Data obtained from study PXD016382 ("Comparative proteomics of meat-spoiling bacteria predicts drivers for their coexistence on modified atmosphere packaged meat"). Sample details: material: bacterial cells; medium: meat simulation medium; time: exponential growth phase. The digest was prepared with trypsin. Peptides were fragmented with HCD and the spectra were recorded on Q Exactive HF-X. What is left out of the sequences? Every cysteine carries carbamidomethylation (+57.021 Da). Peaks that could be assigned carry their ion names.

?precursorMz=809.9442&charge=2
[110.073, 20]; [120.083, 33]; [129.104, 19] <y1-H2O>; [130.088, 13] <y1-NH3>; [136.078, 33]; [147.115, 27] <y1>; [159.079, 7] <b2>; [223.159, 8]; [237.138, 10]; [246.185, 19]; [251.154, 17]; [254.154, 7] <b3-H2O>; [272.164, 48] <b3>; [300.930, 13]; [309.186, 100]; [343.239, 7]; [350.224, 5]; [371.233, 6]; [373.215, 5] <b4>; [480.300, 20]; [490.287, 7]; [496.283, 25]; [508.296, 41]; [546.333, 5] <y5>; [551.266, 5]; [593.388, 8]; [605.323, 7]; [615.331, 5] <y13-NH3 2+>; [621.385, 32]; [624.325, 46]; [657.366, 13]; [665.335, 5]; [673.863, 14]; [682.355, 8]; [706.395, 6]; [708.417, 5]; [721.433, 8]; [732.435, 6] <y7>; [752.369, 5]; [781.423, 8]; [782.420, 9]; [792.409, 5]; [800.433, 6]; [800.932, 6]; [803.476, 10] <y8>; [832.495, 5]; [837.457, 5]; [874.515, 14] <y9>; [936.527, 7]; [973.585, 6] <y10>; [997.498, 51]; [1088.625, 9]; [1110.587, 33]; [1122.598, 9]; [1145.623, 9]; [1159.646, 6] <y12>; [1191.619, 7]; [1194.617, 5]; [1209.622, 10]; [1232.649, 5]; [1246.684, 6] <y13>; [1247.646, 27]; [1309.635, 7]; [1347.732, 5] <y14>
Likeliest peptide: GTITSADVAASVTAVQK
Chance of being right: 85%
Mass error: +10.2 ppm
Matched intensity: 20%
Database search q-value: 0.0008
Protein: Alanine--tRNA ligase (alaS, A0A1D2KAI1)
Protein positions: 515-531
Probable second peptide in the scan: TGLVHISEVADSYVK [z=2] - y2 246.185 | b4 371.233 | y4 496.283 | b5 508.296 | b6 621.385 | y6 682.355 | b7 708.417 | y7 781.423 | b8 837.457 | b9 936.527 | y9 997.498 | y10 1110.587 | b11 1122.598 | b12 1209.622 | y11 1247.646